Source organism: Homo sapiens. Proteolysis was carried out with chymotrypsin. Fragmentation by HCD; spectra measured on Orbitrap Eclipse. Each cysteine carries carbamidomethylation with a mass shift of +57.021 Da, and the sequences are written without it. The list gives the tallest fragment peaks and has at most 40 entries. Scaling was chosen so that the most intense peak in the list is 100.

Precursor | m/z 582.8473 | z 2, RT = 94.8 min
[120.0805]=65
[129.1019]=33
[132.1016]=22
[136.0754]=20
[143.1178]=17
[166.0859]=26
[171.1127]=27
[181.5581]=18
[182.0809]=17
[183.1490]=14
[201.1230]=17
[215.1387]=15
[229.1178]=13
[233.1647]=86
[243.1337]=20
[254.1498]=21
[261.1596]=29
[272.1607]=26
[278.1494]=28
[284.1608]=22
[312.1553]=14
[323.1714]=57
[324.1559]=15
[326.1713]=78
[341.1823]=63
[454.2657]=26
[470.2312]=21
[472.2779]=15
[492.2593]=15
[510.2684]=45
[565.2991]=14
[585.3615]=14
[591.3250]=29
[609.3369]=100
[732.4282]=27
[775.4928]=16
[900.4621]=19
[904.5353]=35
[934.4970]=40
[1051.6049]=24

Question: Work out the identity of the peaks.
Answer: 120.0805 [imm(F)], 132.1016 [y1], 215.1387 [y2-H2O], 233.1647 [a2], 261.1596 [b2], 472.2779 [internal ETKL], 732.4282 [b6], 775.4928 [y7], 904.5353 [y8], 1051.6049 [y9]

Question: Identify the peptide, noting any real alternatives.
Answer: IFETKLISTL
Certainty: 99%

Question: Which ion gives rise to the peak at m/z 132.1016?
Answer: The peak at m/z 132.1016 is assigned to y1, which represents the last residue (L), charge 1+.

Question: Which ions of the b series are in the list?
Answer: b2 and b6.

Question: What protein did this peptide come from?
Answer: Exportin-1 (XPO1, O14980), residues 241 to 250.